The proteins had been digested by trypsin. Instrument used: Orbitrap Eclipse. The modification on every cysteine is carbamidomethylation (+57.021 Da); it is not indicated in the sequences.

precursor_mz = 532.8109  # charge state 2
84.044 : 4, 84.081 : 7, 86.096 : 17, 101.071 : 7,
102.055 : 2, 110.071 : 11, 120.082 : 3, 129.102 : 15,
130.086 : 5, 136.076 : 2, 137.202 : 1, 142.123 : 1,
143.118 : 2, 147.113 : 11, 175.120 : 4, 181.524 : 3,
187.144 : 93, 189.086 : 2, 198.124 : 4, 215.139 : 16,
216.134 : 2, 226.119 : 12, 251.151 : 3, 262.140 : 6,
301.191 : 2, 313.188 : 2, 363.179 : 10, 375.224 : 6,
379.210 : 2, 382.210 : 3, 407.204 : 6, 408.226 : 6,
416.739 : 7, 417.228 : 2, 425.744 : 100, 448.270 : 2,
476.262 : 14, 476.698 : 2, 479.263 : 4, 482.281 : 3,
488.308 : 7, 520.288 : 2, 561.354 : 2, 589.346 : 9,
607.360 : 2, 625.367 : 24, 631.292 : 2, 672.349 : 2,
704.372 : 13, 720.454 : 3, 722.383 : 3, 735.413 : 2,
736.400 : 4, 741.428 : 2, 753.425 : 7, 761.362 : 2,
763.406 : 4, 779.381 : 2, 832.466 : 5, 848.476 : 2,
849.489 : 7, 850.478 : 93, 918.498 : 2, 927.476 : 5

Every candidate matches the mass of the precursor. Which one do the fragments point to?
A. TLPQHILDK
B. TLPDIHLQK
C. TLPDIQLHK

Option A, TLPQHILDK. Matched b and y ions per candidate: 12 for A, 7 for B and 7 for C.

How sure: 0.99
Fragment assignments: immonium Q-NH3 at 84.044; immonium K-NH3 at 84.081; immonium L/I at 86.096; immonium Q at 101.071; immonium H at 110.071; y1-H2O at 129.102; y1-NH3 at 130.086; y1 at 147.113; a2 at 187.144; internal-PQ-CO at 198.124; b2 at 215.139; internal-PQ at 226.119; internal-HI at 251.151; y2 at 262.140; y5++ at 313.188; internal-PQH at 363.179; y3 at 375.224; internal-QHI at 379.210; y7-H2O++ at 416.739; y7-NH3++ at 417.228; y7++ at 425.744; internal-LPQH at 476.262; internal-HILD at 479.263; y8++ at 482.281; y4 at 488.308; internal-PQHIL at 589.346; y5-H2O at 607.360; y5 at 625.367; internal-PQHILD at 704.372; y6-H2O at 735.413; y6-NH3 at 736.400; y6 at 753.425; y7-H2O at 832.466; y7 at 850.478; b8 at 918.498